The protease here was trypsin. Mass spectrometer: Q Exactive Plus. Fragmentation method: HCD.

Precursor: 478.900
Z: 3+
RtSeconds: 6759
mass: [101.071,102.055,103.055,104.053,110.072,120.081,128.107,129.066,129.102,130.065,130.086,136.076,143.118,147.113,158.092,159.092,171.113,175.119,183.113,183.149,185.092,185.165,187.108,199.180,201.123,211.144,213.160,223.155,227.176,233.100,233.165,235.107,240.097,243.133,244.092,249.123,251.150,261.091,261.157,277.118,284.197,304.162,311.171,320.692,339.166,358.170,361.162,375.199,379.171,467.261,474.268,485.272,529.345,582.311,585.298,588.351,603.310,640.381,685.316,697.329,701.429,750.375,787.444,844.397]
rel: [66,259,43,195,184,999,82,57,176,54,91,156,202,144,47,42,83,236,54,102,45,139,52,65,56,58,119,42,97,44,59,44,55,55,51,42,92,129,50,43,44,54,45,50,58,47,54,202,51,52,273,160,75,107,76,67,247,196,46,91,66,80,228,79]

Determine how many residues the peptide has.
12 residues in total.

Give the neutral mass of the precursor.
Evaluating 3 × (m/z − 1.00728) gives 1433.678 Da.

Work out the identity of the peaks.
  175.119 y1 +R
  304.162 y2 +E
  375.199 y3 +A
  474.268 y4 +V
  603.310 y5 +E
  750.375 y6 +F
  244.092 b2 +EN
  685.316 b6
  158.092 y1-NH3
  358.170 y3-NH3
  585.298 y5-H2O
  339.166 b3-H2O
  102.055 a1
  101.071 imm Q
  120.081 imm F

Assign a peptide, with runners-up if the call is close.
ENLEQAFEVAER - 99%

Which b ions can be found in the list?
b2 and b6.

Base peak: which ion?
The signal at m/z 120.081 corresponds to imm F, namely the immonium ion of phenylalanine.

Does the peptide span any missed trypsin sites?
Zero missed sites.